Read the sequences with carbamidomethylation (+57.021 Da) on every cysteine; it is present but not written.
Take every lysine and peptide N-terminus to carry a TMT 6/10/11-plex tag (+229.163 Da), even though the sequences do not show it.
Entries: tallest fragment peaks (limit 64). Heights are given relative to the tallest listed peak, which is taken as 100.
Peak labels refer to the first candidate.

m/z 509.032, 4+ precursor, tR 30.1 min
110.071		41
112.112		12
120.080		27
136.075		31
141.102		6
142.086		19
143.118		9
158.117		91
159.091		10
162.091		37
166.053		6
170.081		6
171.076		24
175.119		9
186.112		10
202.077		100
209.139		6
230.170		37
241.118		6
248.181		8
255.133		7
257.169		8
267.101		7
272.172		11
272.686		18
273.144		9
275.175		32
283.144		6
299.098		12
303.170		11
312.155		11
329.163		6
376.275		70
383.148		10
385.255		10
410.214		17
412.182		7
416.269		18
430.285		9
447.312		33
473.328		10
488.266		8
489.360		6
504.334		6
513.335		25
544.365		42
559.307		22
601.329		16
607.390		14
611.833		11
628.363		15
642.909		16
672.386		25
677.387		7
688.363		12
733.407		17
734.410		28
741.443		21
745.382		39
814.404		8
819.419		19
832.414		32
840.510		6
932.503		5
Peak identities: y1+ at 376.275, y2+ at 447.312, y3+ at 544.365, y3++ at 272.686, b3+ at 488.266, b4+ at 559.307, b5+ at 672.386, b6+ at 819.419, b7+ at 932.503, y2-NH3+ at 430.285, whole tag at 230.170
Ranking:
1. GNSALM[Oxidation]IAETANAPAK (98%)
PTMs: oxidation on M6; Chemical formula: C81[13C]8H151N21[15N]2O28S; Calculated monoisotopic mass: 2032.1029 Da; Backbone bonds with an ion: 8 of 15; From protein: Large ribosomal subunit protein uL10 (rplJ, A0A411DI83); Neutral mass: 2032.099 Da

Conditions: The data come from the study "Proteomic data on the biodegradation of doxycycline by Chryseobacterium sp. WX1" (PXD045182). The sample was sourced from Chryseobacterium sp. P567. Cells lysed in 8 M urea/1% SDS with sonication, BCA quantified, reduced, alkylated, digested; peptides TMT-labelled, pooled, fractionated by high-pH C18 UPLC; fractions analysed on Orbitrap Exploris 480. Sample details: strain: WX1; material: cells; time: 24 h; medium: doxycycline degradation medium. Protease: trypsin. Spectra from Orbitrap Exploris 480, fragmentation method HCD.